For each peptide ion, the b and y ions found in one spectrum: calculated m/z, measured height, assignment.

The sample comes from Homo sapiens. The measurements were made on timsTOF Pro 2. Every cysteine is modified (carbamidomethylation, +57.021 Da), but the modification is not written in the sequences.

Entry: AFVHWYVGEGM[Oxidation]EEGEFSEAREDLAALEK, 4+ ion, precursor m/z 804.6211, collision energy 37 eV
389.239 [563] y3+
455.240 [342] b4+
480.740 [46] b8++
531.314 [497] y5+
545.261 [486] b9++
573.772 [412] b10++
641.319 [623] b5+
804.383 [503] b6+
804.399 [127] y14++
888.467 [370] y8+
903.451 [1000] b7+
960.473 [419] b8+
1089.515 [292] b9+
1146.537 [317] b10+
1164.505 [239] b20++
1378.600 [77] b24++

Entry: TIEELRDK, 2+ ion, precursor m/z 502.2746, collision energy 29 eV
215.139 [47] b2+
344.182 [76] b3+
418.241 [45] y3+
473.224 [129] b4+
531.325 [204] y4+
586.308 [53] b5+
660.367 [241] y5+
742.409 [46] b6+
789.410 [1000] y6+
857.436 [83] b7+
902.494 [53] y7+

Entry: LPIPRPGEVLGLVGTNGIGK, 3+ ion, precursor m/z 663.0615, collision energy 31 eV
324.228 [214] b3+
373.214 [518] y8++
480.287 [771] b9++
488.283 [336] y5+
514.809 [350] y11++
536.829 [625] b10++
565.340 [661] b11++
589.330 [261] y6+
621.882 [425] b12++
646.352 [1000] y7+
671.416 [779] b13++
699.927 [571] b14++
745.420 [364] y8+
783.952 [414] y16++
807.472 [404] b16++
832.478 [325] y17++
889.020 [482] y18++
892.525 [525] b18++
915.526 [254] y10+
921.036 [482] b19++
959.567 [261] b9+
1072.651 [221] b10+
1129.673 [375] b11+
1242.757 [318] b12+

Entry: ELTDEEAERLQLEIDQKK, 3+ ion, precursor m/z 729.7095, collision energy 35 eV
243.134 [552] b2+
344.182 [260] b3+
459.209 [420] b4+
518.293 [359] y4+
557.827 [509] y9++
588.251 [295] b5+
631.377 [388] y5+
635.878 [541] y10++
700.399 [523] y11++
714.354 [384] b12++
735.917 [502] y12++
760.420 [413] y6+
800.439 [331] y13++
864.960 [544] y14++
873.504 [395] y7+
922.473 [445] y15++
972.997 [1000] y16++
1001.563 [196] y8+
1029.539 [502] y17++
1073.475 [231] b9+
1186.559 [356] b10+
1427.701 [210] b12+

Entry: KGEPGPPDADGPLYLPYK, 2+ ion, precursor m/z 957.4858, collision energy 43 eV
407.229 [451] y3+
520.313 [382] y4+
683.376 [630] y5+
778.373 [1000] b8+
950.535 [647] y8+
1118.511 [364] b12+
1136.599 [480] y10+
1231.595 [480] b13+
1445.731 [595] y13+
1507.743 [509] b15+

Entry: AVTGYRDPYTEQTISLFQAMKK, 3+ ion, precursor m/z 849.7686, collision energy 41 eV
329.182 [473] b4+
476.768 [403] y8++
477.285 [37] y4+
627.293 [1000] b11++
647.863 [510] y11++
648.346 [398] b6+
712.384 [519] y12++
741.847 [465] b13++
752.412 [353] y6+
763.373 [540] b7+
841.905 [510] b15++
844.440 [506] y14++
865.496 [187] y7+
952.528 [411] y8+
1023.489 [178] b9+
1028.530 [403] y17++
1065.613 [145] y9+
1124.537 [369] b10+
1189.096 [457] y20++
1253.580 [382] b11+
1595.770 [498] b14+

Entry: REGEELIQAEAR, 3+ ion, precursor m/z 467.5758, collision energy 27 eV
246.156 [318] y2+
287.651 [245] y5++
343.172 [234] b3+
375.199 [187] y3+
446.236 [409] y4+
472.215 [185] b4+
574.294 [444] y5+
601.258 [210] b5+
687.378 [283] y6+
714.342 [1000] b6+
800.462 [197] y7+
827.426 [122] b7+
955.484 [133] b8+

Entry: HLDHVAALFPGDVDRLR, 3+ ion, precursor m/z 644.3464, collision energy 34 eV
329.703 [1000] y5++
337.174 [450] b6++
366.177 [408] b3+
372.693 [476] b7++
429.235 [440] b8++
464.254 [622] y8++
503.236 [298] b4+
537.788 [434] y9++
551.296 [340] b10++
594.330 [498] y10++
602.305 [453] b5+
629.849 [356] y11++
665.367 [505] y12++
673.342 [256] b6+
714.902 [343] y13++
744.367 [401] b14++
744.379 [78] b7+
773.426 [204] y6+
783.431 [543] y14++
840.944 [136] y15++
857.463 [217] b8+
897.487 [466] y16++
927.501 [421] y8+
1004.531 [181] b9+
1101.584 [320] b10+
1187.653 [184] y10+
1258.690 [223] y11+
1273.632 [194] b12+

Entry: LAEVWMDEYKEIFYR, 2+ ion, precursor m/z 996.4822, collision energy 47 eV
314.171 [805] b3+
413.239 [781] b4+
485.251 [938] y3+
599.319 [945] b5+
727.377 [695] y5+
730.359 [1000] b6+
855.472 [586] y6+
974.429 [484] b8+
1018.536 [633] y7+
1137.492 [203] b9+
1262.605 [703] y9+
1393.646 [672] y10+
1394.630 [859] b11+
1579.725 [516] y11+

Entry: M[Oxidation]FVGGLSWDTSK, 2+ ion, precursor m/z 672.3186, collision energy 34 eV
295.111 [1000] b2+
335.193 [384] y3+
394.180 [935] b3+
450.219 [348] y4+
451.201 [395] b4+
508.222 [188] b5+
621.307 [388] b6+
636.299 [352] y5+
723.331 [420] y6+
836.415 [341] y7+
893.436 [290] y8+
894.418 [406] b8+
950.458 [880] y9+
1049.526 [344] y10+
1110.492 [359] b10+
1196.595 [308] y11+

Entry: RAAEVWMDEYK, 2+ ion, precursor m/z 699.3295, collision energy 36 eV
310.176 [836] y2+
428.225 [800] b4+
439.219 [809] y3+
527.294 [1000] b5+
554.246 [691] y4+
713.373 [582] b6+
959.440 [964] b8+
1088.483 [373] b9+
1251.546 [618] b10+

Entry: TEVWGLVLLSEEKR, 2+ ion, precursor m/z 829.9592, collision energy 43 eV
231.098 [473] b2+
303.214 [426] y2+
330.166 [426] b3+
432.257 [583] y3+
516.245 [663] b4+
561.299 [1000] y4+
573.267 [346] b5+
648.331 [392] y5+
686.351 [435] b6+
761.415 [527] y6+
785.419 [435] b7+
874.499 [371] y7+
973.568 [401] y8+
1086.652 [321] y9+
1143.673 [392] y10+
1329.753 [397] y11+
1356.705 [38] b12+

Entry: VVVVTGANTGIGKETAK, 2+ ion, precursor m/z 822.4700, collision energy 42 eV
298.213 [782] b3+
319.198 [46] y3+
397.281 [223] b4+
448.240 [274] y4+
498.329 [406] b5+
555.350 [431] b6+
576.335 [391] y5+
626.387 [502] b7+
633.357 [685] y6+
740.430 [315] b8+
746.441 [157] y7+
803.462 [640] y8+
904.510 [543] y9+
1018.553 [599] y10+
1089.590 [376] y11+
1146.611 [1000] y12+
1247.659 [228] y13+
1325.742 [203] b14+
1346.727 [107] y14+
1445.796 [502] y15+

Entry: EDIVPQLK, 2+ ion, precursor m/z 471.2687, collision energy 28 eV
245.077 [239] b2+
358.161 [206] b3+
388.255 [450] y3+
485.308 [1000] y4+
584.377 [547] y5+
697.461 [267] y6+
812.488 [186] y7+